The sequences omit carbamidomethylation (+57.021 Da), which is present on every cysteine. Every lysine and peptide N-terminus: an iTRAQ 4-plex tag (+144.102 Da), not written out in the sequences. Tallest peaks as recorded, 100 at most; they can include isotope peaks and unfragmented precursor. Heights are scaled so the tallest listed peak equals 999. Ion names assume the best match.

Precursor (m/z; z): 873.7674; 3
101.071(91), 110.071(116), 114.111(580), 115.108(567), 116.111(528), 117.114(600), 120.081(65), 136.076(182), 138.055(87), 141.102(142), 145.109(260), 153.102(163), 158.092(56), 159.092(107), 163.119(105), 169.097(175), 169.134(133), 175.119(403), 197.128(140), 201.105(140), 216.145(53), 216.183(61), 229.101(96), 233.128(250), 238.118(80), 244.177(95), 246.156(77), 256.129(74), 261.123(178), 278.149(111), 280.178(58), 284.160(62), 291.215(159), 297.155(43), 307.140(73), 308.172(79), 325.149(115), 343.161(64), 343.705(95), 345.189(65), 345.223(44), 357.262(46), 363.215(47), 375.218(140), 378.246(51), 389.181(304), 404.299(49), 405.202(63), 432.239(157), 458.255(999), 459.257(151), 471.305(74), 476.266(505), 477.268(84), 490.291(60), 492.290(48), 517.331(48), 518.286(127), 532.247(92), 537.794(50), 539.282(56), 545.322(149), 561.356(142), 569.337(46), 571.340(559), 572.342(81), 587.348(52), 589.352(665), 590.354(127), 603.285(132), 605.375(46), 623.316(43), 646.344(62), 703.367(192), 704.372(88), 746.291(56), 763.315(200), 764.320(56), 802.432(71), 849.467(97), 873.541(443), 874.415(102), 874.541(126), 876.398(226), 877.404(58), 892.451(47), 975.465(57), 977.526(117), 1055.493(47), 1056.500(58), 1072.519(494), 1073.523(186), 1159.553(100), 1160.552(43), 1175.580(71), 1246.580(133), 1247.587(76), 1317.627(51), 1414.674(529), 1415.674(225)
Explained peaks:
175.119: y1 +R
238.118: y4²⁺ +GQD
532.247: y5 +G
603.285: y6 +A
763.315: y7 +C
876.398: y8 +I
975.465: y9 +V
1072.519: y10 +P
1159.553: y11 +S
1246.580: y12 +S
1317.627: y13 +A
1414.674: y14 +P
244.177: b1 +V
375.218: b2 +M
476.266: b3 +T
589.352: b4 +I
849.467: b6 +PY
977.526: b7 +Q
158.092: y1-NH3
746.291: y7-NH3
1055.493: y10-NH3
458.255: b3-H2O
571.340: b4-H2O
216.183: a1
561.356: a4
141.102: internal PA-CO
169.097: internal PA
169.134: internal PV-CO
197.128: internal PV
201.105: internal PM-CO
229.101: internal PM
233.128: internal PY-CO
256.129: internal PAS
261.123: internal PY
284.160: internal SPV
343.161: internal PASS
389.181: internal PYQ
539.282: internal PASSPV
101.071: imm. Q
136.076: imm. Y
145.109: cleaved tag
114.111: tag reporter
115.108: tag reporter
116.111: tag reporter
117.114: tag reporter
459.257: b3-H2O M+1
477.268: b3 M+1
572.342: b4-H2O M+1
590.354: b4 M+1
764.320: y7 M+1
877.404: y8 M+1
1056.500: y10-NH3 M+1
1073.523: y10 M+1
1160.552: y11 M+1
1247.587: y12 M+1
1415.674: y14 M+1
Matches:
* VMTIPYQPMPASSPVICAGGQDR (high, 99%)
Mods: only the fixed ones | Chemical formula: C110[13C]3H183N30[15N]O34S3 | Calculated mass: 2618.2777 Da | Error: +1.0 ppm | Explained intensity: 75% | Bond coverage: 18 of 22 | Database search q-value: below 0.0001 | Protein match: Poly(rC)-binding protein 1 (Pcbp1, P60335) | Protein positions: 178-200 | Taxon: Mus musculus | Observed mass: 2618.280 Da | Stretches of unproven order: P5-Y6, P8-M9, G20-D22

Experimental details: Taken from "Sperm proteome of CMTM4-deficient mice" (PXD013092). Species sampled: Mus musculus. Conditions of this sample: material: sperm; itraq mix: Cmtm4 knockout and wild type. enzyme=trypsin. MS instrument: Q Exactive.